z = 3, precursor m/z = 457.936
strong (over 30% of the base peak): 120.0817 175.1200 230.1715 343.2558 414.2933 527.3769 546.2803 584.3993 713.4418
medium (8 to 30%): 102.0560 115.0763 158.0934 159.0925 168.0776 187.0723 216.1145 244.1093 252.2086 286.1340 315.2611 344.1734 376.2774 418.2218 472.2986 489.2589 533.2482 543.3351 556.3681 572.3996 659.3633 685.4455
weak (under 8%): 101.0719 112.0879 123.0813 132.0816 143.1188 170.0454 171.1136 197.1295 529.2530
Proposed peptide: (+229.16)-IALGELGAGWR
Probability: 55%
Close rivals: (+229.16)-LALGELGAGWR, probability 40%
Fragment matches under the best match: {"175.1200": "y1", "418.2218": "y3", "489.2589": "y4", "546.2803": "y5", "659.3633": "y6", "343.2558": "b1", "414.2933": "b2", "527.3769": "b3", "584.3993": "b4", "713.4418": "b5", "158.0934": "y1-NH3", "344.1734": "y2-NH3", "529.2530": "y5-NH3", "315.2611": "a1", "685.4455": "a5", "143.1188": "internal LG-CO", "171.1136": "internal LG", "187.0723": "internal GE", "216.1145": "internal GW-CO", "244.1093": "internal GW", "102.0560": "immonium E", "112.0879": "immonium R-NH3", "159.0925": "immonium W", "230.1715": "cleaved tag"}

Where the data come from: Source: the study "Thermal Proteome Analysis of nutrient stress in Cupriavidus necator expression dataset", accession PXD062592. Sample from Cupriavidus necator H16. Recorded for this sample: strain: H16; material: cells. Digestion: trypsin. MS used: Q Exactive. Fragment peaks have been charge-reduced to 1+ wherever their charge could be determined.